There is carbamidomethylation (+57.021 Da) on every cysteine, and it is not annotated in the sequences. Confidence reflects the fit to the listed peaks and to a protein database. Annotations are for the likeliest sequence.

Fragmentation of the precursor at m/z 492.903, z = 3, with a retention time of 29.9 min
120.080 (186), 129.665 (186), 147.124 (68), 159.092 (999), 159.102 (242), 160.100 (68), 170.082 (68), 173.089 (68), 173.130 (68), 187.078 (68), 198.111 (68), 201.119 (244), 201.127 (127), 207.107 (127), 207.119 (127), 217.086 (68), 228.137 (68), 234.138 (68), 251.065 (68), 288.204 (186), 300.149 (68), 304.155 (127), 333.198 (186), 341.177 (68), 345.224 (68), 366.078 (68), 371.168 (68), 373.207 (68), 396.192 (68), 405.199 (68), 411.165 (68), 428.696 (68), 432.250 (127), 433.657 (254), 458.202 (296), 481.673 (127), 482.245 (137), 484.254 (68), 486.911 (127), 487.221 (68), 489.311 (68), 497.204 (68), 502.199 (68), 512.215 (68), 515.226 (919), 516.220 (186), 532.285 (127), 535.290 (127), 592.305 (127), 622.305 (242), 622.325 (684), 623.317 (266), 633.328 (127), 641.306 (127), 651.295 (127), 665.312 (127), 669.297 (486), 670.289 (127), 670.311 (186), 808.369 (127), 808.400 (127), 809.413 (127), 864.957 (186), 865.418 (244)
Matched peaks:
- 333.198: y2 +WK
- 535.290: y4 +TT
- 622.325: y5 +S
- 808.400: y6 +W
- 865.418: y7 +G
- 458.202: b4
- 515.226: b5 +G
- 669.297: b7 +PG
- 396.192: y6-NH3^2
- 497.204: b5-H2O
- 651.295: b7-H2O
- 641.306: a7
- 487.221: p-NH3^3
- 159.092: imm(W)
- 516.220: b5 13C
- 670.289: b7 13C
- 670.311: b7 13C
- 809.413: y6 13C
Sequences that fit: {"RGEDGPGWSTTWK": "99%"}
Modifications: none
Calculated mass: 1475.6793 Da
Share of listed intensity explained: 49%
Bonds covered: 7 of 12

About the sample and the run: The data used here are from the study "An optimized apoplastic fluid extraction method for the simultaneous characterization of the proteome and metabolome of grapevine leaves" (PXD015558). Organism: Vitis vinifera. The sample: material: leaf apoplastic fluid; extract: apoplastic proteins, methanol/ammonium acetate precipitated, in-gel trypsin digest. The digestion used trypsin. Data acquired on TripleTOF 6600.